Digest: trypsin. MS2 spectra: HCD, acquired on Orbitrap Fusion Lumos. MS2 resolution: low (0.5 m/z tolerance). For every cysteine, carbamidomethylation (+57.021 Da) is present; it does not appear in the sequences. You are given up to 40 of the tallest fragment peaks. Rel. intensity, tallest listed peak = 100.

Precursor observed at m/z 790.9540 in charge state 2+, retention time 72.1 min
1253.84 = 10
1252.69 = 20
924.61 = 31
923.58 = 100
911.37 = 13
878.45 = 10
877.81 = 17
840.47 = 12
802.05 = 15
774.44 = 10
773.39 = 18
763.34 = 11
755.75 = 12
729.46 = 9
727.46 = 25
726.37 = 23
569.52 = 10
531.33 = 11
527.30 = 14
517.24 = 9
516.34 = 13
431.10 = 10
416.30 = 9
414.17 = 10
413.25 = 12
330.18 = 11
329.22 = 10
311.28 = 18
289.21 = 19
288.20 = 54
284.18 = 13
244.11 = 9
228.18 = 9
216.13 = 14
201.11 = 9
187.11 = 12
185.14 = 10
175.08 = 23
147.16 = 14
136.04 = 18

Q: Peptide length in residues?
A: Residue count: 15.

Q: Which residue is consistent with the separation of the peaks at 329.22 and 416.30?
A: The match is serine (S): gap 87.08, residue mass 87.03.

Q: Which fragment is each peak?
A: y1 = 175.08; y7 = 729.46; y9 = 923.58; y12 = 1252.69; b2 = 216.13; b3 = 329.22; b4 = 416.30; b3-H2O = 311.28; b5-H2O = 527.30; y9 M+1 = 924.61; y12 M+1 = 1253.84

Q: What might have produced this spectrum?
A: {"NTISEIPPGIGLLTR": "secure"}

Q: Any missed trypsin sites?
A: It has none.

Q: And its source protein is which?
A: Leucine-rich repeat-containing protein 39 (LRRC39, Q96DD0), residues 116 to 130.

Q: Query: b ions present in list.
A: b2, b3 and b4.

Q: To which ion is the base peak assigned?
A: The ion at m/z 923.58 is y9, corresponding to the last 9 residues (PPGIGLLTR), charge 1+.